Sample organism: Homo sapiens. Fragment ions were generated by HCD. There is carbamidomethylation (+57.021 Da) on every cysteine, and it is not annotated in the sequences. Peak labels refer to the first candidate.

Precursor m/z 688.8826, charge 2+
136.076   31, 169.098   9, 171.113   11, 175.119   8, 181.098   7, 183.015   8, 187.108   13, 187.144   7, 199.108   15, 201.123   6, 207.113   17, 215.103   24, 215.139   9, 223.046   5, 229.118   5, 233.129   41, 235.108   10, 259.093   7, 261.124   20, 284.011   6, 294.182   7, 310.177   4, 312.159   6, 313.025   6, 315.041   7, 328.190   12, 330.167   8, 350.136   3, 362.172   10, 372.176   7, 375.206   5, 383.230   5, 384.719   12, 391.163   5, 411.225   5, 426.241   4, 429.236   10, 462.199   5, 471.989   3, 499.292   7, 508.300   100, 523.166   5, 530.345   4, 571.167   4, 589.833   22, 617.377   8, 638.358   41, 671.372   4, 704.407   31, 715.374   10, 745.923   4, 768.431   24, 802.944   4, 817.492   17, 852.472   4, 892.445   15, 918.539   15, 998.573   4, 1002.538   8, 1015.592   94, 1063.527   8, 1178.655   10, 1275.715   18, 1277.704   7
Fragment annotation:
immonium Y 136.076
a2 171.113
y1 175.119
b2-H2O 181.098
int TI-CO 187.144
b2 199.108
int IS 201.123
int TI 215.139
int PY-CO 233.129
int PY 261.124
b3 362.172
y9-H2O++ 499.292
y9++ 508.300
y4 530.345
y10++ 589.833
y5 617.377
y11++ 638.358
y6 704.407
y7 817.492
y8 918.539
y9-NH3 998.573
y9 1015.592
y10 1178.655
y11 1275.715
Proposed sequence: TPYPTISSINKR
Match confidence: confident
Mass error: +3.4 ppm
Matched intensity: 63%
Protein: Maleylacetoacetate isomerase (GSTZ1, O43708)
Residues: 181-192